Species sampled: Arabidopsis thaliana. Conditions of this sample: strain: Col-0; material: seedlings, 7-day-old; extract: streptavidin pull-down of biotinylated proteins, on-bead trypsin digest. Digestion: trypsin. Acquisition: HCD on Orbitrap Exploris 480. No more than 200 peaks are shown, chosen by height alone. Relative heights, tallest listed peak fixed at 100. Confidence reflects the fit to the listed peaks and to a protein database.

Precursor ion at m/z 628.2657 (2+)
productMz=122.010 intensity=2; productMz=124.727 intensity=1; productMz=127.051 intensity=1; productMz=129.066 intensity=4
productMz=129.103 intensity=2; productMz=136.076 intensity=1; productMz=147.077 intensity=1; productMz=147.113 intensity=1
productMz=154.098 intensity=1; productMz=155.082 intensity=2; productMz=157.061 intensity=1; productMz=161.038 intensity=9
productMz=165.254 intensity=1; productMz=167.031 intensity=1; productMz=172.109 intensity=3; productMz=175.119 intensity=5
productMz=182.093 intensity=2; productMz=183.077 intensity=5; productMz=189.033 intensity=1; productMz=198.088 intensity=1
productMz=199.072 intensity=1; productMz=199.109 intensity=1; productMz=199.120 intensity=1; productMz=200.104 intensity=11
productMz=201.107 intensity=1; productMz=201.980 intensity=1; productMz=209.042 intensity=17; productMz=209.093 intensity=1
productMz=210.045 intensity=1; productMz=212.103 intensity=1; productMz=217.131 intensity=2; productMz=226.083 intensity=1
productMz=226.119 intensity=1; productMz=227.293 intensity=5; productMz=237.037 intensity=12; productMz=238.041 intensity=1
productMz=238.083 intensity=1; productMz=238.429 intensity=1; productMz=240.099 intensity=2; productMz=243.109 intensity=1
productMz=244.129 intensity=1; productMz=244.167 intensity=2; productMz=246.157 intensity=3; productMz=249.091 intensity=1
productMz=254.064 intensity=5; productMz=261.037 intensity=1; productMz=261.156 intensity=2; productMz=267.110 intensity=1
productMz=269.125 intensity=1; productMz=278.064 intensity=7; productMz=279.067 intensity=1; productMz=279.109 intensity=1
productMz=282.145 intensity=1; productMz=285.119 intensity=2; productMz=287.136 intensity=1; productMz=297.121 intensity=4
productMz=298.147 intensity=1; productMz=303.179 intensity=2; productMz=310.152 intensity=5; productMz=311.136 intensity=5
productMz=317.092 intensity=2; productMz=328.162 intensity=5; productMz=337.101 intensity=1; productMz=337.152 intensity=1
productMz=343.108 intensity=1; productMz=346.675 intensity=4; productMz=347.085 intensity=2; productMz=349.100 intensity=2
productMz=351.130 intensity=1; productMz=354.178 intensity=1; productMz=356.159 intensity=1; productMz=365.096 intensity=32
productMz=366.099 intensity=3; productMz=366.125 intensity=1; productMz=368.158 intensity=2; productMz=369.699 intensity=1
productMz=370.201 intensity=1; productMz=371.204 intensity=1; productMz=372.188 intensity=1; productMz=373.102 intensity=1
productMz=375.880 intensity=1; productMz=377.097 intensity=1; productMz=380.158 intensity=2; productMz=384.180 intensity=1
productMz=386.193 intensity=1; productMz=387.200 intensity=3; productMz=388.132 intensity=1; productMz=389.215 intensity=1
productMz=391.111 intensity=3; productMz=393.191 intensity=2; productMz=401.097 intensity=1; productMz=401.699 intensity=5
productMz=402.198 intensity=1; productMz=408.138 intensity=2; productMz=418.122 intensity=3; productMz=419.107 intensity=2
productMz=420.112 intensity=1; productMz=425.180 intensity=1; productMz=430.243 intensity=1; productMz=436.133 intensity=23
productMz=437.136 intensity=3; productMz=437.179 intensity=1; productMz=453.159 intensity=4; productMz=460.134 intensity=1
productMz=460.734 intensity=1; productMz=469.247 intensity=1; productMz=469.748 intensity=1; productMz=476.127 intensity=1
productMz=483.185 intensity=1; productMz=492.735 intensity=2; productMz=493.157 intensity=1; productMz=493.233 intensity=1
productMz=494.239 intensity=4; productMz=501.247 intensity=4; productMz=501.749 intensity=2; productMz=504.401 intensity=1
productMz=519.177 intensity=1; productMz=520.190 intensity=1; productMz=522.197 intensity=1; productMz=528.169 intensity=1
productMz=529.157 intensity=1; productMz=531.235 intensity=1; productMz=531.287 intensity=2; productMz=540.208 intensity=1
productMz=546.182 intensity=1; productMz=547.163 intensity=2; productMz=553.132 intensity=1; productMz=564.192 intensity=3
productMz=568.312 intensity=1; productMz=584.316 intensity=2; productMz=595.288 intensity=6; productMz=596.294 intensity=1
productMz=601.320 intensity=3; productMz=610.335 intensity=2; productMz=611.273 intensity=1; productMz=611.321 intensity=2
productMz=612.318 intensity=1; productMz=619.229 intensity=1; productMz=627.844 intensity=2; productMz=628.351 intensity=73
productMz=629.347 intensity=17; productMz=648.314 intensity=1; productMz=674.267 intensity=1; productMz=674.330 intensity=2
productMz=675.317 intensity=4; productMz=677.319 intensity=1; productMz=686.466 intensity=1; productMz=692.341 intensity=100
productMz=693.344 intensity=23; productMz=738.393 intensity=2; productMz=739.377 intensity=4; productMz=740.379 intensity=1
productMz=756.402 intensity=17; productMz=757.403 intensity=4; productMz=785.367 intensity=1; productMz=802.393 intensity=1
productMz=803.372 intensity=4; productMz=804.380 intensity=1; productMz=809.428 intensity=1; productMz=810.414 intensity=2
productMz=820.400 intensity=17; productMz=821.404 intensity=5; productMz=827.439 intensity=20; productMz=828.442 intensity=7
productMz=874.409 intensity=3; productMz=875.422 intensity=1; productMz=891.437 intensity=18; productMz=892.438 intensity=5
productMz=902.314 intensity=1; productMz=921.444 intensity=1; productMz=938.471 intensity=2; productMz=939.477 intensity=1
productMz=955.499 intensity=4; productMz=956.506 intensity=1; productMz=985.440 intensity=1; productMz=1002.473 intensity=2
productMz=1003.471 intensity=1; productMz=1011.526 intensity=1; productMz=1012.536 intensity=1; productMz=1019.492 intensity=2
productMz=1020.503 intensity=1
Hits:
  SC[Methylthio]QAQPTTM[Oxidation]AR, almost certain, 99%
Molecular formula: C47H82N16O18S3
Calculated monoisotopic mass: 1254.5155 Da
Matched intensity: 63%
Backbone bonds with an ion: 9 of 10
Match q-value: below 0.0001
Observed mass: 1254.517 Da
What each peak is:
y1	175.119
y2	246.157
y3	393.191
y4	494.239
y5	595.288
y5++	298.147
y6	692.341
y6++	346.675
y7	820.400
y8	891.437
y9	1019.492
b2	237.037
b3	365.096
b4	436.133
b5	564.192
y4-CH4SO	430.243
y5-CH4SO	531.287
y6-H2O	674.330
y6-NH3	675.317
y7-CH4SO	756.402
y7-H2O	802.393
y7-NH3	803.372
y7-H2O++	401.699
y8-CH4SO	827.439
y8-NH3	874.409
y9-CH4SO	955.499
y9-NH3	1002.473
y9-H2O++	501.247
b3-H2O	347.085
b4-H2O	418.122
b4-NH3	419.107
b5-H2O	546.182
b5-NH3	547.163
a2	209.042
a3	337.101
a4	408.138
internal QA-CO	172.109
internal PT	199.109
internal QA	200.104
internal QP	226.119
internal TM[Oxidation]	249.091
internal C[Methylthio]Q	278.064
internal QAQ	328.162
internal C[Methylthio]QA	349.100
internal QA isotope	201.107
a2 isotope	210.045
b2 isotope	238.041
internal C[Methylthio]Q isotope	279.067
b3 isotope	366.099
y7-H2O++ isotope	402.198
b4-NH3 isotope	420.112
b4 isotope	437.136
y9-H2O++ isotope	501.749
y5 isotope	596.294
y6 isotope	693.344
y7-CH4SO isotope	757.403
y7-NH3 isotope	804.380
y7 isotope	821.404
y8-CH4SO isotope	828.442
y8 isotope	892.438
y9-CH4SO isotope	956.506
y9-NH3 isotope	1003.471
y9 isotope	1020.503